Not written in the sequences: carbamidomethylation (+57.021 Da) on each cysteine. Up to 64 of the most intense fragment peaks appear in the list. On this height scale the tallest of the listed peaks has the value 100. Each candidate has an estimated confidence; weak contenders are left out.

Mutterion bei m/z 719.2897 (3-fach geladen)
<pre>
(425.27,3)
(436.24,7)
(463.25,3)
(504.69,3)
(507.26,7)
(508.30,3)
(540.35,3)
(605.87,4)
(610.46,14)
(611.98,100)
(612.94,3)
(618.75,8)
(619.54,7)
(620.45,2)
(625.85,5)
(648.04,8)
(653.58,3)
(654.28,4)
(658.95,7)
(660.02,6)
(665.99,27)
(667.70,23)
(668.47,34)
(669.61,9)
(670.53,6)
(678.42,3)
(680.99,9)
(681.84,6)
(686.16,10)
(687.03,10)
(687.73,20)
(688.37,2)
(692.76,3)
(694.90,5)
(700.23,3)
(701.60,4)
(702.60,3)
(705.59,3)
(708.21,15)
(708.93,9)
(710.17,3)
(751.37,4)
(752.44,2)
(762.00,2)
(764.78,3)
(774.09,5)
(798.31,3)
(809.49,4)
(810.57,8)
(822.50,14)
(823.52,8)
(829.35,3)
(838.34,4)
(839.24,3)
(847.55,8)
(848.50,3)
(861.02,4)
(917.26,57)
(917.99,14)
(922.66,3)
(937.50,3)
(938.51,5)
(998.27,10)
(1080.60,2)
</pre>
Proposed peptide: AEYVFIVDS[Phospho]DGEDEATCR
Chance of being right: 90%
Mods: phosphorylation on S9
Theoretical neutral mass: 2154.8453 Da
Error: +0.9 ppm
Explained intensity: 13%
Backbone bonds with an ion: 5 of 17
Protein's organism: Mus musculus
Measured neutral mass: 2154.847 Da
Residues whose order the peaks leave open: A1-V4, F5-V7, D8-E12, D13-E14, T16-R18
Interpreted peaks:
667.70,y11++
822.50,b7+
847.55,y14++
823.52,b7+ isotope
436.24,y3+
507.26,y4+
751.37,y6+
463.25,b4+
752.44,y6+ isotope

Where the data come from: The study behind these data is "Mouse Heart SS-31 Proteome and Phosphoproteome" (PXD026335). organism=Mus musculus. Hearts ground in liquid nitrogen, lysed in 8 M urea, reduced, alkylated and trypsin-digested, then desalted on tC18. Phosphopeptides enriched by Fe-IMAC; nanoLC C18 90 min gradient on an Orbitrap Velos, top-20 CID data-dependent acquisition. Experimental condition: material: heart; extract: phosphopeptide enrichment (Fe-IMAC); method: LTQ Orbitrap Velos, CID ion trap MS/MS. Proteins were digested with trypsin. Spectra were acquired by CID fragmentation. Fragment tolerance: 0.5 m/z.